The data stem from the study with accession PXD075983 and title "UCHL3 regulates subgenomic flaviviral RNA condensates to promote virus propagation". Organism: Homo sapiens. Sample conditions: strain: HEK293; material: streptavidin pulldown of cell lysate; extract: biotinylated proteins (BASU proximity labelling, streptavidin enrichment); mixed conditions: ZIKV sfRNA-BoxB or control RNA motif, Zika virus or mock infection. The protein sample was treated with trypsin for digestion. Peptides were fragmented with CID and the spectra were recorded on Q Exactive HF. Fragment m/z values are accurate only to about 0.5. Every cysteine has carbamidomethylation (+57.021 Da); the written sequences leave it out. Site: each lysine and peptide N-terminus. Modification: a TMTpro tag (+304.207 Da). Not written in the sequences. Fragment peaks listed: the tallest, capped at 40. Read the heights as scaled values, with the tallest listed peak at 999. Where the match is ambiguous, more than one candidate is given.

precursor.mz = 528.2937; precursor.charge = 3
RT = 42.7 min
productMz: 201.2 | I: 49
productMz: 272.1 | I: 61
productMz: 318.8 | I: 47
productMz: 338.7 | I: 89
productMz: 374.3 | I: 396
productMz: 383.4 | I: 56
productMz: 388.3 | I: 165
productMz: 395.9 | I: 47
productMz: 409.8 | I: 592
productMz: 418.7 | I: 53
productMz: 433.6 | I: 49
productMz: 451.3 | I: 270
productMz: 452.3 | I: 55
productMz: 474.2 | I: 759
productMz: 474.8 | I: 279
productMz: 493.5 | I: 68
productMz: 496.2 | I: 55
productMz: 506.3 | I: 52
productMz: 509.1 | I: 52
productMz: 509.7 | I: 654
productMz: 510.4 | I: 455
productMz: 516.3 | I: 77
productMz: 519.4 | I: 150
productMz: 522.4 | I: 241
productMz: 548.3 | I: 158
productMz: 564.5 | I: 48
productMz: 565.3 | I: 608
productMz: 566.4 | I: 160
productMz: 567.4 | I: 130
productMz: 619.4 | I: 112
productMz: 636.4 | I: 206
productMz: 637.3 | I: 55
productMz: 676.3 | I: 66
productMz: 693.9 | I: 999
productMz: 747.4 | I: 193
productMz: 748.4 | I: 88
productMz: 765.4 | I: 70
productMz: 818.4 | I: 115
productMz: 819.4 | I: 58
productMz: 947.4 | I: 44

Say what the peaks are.
451.3: y1 | 565.3: y2 | 636.4: y3 | 318.8: y3++ | 765.4: y4 | 383.4: y4++ | 418.7: y5++ | 548.3: b2 | 676.3: b3 | 338.7: b3++ | 747.4: b4 | 374.3: b4++ | 818.4: b5 | 409.8: b5++ | 947.4: b6 | 474.2: b6++ | 509.7: b7++ | 619.4: y3-NH3 | 522.4: precursor-H2O+++ | 452.3: y1 M+1 | 566.4: y2 M+1 | 637.3: y3 M+1 | 748.4: b4 M+1 | 819.4: b5 M+1

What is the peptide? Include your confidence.
DQQAAEANK
ID confidence: very strong, 99%

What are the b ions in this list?
b2, b3, b4, b5, b6 and b7.

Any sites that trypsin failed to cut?
No missed sites.

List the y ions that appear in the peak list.
y1, y2, y3, y4 and y5.

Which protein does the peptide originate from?
Ankyrin repeat and KH domain-containing protein 1 (ANKHD1, Q8IWZ3), residues 1418 to 1426.